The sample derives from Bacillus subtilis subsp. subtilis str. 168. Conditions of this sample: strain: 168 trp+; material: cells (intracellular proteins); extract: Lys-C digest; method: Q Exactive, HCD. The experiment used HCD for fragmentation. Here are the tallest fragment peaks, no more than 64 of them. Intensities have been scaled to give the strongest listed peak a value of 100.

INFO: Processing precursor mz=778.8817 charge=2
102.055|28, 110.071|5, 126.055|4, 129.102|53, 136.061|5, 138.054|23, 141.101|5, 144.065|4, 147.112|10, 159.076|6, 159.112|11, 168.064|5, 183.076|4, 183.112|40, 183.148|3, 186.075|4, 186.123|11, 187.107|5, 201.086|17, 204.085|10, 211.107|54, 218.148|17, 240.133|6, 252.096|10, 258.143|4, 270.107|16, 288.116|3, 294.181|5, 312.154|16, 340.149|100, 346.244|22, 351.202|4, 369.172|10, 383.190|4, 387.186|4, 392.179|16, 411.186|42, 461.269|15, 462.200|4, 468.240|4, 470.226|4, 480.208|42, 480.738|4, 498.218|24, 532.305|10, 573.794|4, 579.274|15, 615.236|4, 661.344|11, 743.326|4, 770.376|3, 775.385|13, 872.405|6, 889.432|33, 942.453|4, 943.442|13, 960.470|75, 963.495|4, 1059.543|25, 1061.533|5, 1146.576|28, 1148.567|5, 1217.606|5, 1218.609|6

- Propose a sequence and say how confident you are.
  [-17.0265]-QVEASVANNEADKAK
Confidence: 0.99
Alternative assignments: none

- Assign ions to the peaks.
  147.112 (y1), 218.148 (y2), 346.244 (y3), 461.269 (y4), 532.305 (y5), 661.344 (y6), 775.385 (y7), 889.432 (y8), 960.470 (y9), 480.738 (y9^2+), 1059.543 (y10), 1146.576 (y11), 573.794 (y11^2+), 1217.606 (y12), 211.107 (b2), 340.149 (b3), 411.186 (b4), 498.218 (b5), 129.102 (y1-18), 872.405 (y8-17), 942.453 (y9-18), 943.442 (y9-17), 480.208 (b5-18), 579.274 (b6-18), 183.112 (a2), 312.154 (a3), 383.190 (a4), 470.226 (a5), 159.076 (int. AS), 159.112 (int. SV-28), 183.076 (int. EA-18), 187.107 (int. SV), 201.086 (int. EA), 240.133 (int. ASV-18), 258.143 (int. ASV), 270.107 (int. EAS-18), 288.116 (int. EAS), 387.186 (int. VEAS), 102.055 (immonium E), 1218.609 (y12 M+1)